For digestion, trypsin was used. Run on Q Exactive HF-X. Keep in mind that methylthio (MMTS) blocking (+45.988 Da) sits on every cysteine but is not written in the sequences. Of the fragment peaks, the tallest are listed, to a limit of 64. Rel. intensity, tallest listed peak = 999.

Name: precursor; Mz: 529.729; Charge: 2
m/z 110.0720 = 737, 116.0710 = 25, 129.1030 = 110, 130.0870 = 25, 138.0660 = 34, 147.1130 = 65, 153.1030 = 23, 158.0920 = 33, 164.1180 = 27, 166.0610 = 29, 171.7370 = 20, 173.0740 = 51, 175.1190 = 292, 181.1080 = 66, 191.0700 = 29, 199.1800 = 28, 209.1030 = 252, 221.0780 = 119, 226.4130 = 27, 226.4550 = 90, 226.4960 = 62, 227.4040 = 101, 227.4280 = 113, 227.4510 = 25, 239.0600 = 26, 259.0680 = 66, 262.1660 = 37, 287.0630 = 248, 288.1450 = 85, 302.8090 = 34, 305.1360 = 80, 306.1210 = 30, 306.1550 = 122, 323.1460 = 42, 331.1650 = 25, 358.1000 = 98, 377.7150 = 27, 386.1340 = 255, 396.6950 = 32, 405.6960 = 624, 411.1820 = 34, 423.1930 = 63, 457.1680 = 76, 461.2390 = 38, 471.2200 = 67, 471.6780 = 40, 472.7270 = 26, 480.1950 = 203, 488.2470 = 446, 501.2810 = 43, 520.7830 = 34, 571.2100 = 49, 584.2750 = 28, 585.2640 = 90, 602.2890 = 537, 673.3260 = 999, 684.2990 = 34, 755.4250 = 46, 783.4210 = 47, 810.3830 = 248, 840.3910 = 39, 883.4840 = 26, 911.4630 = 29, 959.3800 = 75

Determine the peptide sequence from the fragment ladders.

The neutral mass of the precursor (m/z 529.729, 2+) is 1057.443 Da.

Series: y; read from: C-terminus; start: water plus a proton (19.018):
y1 175.1190: +156.1012 = R
y(n) 488.2470: +313.1280 = residues not identified by this step
y(n) 602.2890: +114.0420 = N
y(n) 673.3260: +71.0370 = A
y(n) 810.3830: +137.0570 = H
y(n) 959.3800: +148.9970 = C(+45.99)
Remaining mass between the last y ion and MH+: 99.07 = V

b-ion series, N-terminus onward, starting at 1.007 (a proton):
b(n) 386.1340: +385.1267 = residues not identified by this step
b(n) 457.1680: +71.0340 = A
b(n) 571.2100: +114.0420 = N

These singly charged ions give only part of the sequence: VCHAN[gap 313.1280]R.

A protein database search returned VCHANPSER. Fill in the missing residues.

313.1280: PSE, 313.127 by calculation
Peptide mass: 1057.443 Da (calculated).

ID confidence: 0.99
Interpreted peaks:
ion	m/z
H immonium	110.0720
y1-17	158.0920
y1	175.1190
internal-HA-28	181.1080
internal-HA	209.1030
a2	221.0780
internal-CH-28	259.0680
internal-CH	287.0630
internal-HAN	323.1460
internal-CHA	358.1000
b3	386.1340
y7-18^2	396.6950
y7^2	405.6960
b4	457.1680
y4-17	471.2200
y8-17^2	471.6780
y8^2	480.1950
y4	488.2470
b5	571.2100
y5-18	584.2750
y5-17	585.2640
y5	602.2890
y6	673.3260
y7	810.3830
y8	959.3800